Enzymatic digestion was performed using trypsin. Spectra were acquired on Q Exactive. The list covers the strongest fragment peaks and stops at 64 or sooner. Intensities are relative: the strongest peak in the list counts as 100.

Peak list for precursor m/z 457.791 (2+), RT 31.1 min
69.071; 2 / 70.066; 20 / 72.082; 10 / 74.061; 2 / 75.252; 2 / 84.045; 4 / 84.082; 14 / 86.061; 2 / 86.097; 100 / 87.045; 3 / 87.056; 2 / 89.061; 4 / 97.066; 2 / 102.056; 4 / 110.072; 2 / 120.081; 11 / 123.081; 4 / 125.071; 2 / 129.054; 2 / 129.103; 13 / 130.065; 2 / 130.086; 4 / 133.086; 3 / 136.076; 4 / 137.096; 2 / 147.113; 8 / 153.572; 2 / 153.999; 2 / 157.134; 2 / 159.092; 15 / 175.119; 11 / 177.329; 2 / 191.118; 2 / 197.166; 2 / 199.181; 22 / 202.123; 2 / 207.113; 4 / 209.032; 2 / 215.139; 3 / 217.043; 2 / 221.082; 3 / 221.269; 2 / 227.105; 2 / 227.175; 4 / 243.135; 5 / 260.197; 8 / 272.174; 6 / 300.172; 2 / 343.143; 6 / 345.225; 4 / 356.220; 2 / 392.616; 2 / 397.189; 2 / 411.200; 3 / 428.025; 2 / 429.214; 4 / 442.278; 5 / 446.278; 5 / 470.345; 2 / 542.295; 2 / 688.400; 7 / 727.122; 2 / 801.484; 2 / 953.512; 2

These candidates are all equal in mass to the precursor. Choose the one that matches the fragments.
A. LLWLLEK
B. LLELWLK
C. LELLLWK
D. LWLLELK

The answer is B. Ion matches (b and y): 4 for A, 7 for B, 5 for C and 4 for D.

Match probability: 99%
Peak identities:
| m/z | ion |
|---|---|
| 86.097 | Imm-L/I |
| 199.181 | a2 |
| 159.092 | Imm-W |
| 84.082 | Imm-K-17 |
| 129.103 | y1-18 |
| 147.113 | y1 |
| 260.197 | y2 |
| 688.400 | y5 |
| 272.174 | int(LW-28) |
| 243.135 | int(LE) |
| 446.278 | y3 |
| 429.214 | int(ELW) |
| 227.175 | b2 |
| 84.045 | Imm-E-18 |
| 102.056 | Imm-E |
| 130.086 | y1-17 |
| 215.139 | int(LE-28) |
| 411.200 | int(ELW-18) |
| 801.484 | y6 |
| 300.172 | int(LW) |
| 356.220 | b3 |
| 542.295 | int(LELW) |